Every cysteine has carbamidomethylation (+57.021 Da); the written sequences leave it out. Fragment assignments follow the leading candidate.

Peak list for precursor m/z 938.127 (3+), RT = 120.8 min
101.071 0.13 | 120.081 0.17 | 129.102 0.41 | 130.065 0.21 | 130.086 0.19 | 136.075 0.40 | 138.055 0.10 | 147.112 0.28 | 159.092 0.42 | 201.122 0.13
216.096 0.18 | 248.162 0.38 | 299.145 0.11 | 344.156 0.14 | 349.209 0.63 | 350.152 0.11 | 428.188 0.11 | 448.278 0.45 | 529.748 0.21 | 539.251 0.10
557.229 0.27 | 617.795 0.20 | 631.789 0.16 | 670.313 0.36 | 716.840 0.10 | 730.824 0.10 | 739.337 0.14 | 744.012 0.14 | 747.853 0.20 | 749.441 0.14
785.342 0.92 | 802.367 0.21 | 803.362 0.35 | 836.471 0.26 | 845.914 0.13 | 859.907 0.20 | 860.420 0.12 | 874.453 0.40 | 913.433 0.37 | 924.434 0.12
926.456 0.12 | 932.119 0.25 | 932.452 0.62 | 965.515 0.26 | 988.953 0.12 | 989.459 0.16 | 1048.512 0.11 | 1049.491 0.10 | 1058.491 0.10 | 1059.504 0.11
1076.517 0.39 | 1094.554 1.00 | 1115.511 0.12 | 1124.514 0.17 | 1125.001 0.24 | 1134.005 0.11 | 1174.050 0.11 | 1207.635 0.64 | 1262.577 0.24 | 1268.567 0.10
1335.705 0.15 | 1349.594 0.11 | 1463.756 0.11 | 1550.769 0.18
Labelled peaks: immonium Q at 101.071, y1-H2O+ at 129.102, y1-NH3+ at 130.086, immonium Y at 136.075, y1+ at 147.112, immonium W at 159.092, TV internal at 201.122, SQ internal at 216.096, y2+ at 248.162, b2+ at 299.145, SQQ internal at 344.156, y3+ at 349.209, YW internal at 350.152, b3+ at 428.188, y4+ at 448.278, b8-H2O++ at 529.748, b4+ at 557.229, b9++ at 631.789, b5+ at 670.313, b11-NH3++ at 730.824, b11++ at 739.337, y7+ at 749.441, b6+ at 785.342, b12++ at 803.362, y8+ at 836.471, b13++ at 859.907, y15-NH3++ at 860.420, b7+ at 913.433, b14++ at 924.434, precursor-H2O+++ at 932.119, precursor-NH3+++ at 932.452, y9+ at 965.515, b15++ at 988.953, b15++ 13C at 989.459, b8-H2O+ at 1058.491, b8-H2O+ 13C at 1059.504, y10+ at 1094.554, b18-H2O++ at 1124.514, b18-NH3++ at 1125.001, b19-H2O++ at 1174.050, y11+ at 1207.635, b9+ at 1262.577, y12+ at 1335.705, b10+ at 1349.594, y13+ at 1463.756, y14+ at 1550.769
First choice: [Formyl]-NREELDKYWSQQIEESTTVVTTK (confidence 0.85)
PTMs: formylation on the N-terminus
Calculated mass: 2811.3563 Da
Explained intensity: 80%
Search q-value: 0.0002
Measured neutral mass: 2811.359 Da

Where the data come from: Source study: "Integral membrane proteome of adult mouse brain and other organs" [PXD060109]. Species: Mus musculus. Experimental condition: genotype: wild type; material: spleen; extract: integral membrane fraction (carbonate-extracted); time: adult. The protein sample was treated with trypsin for digestion.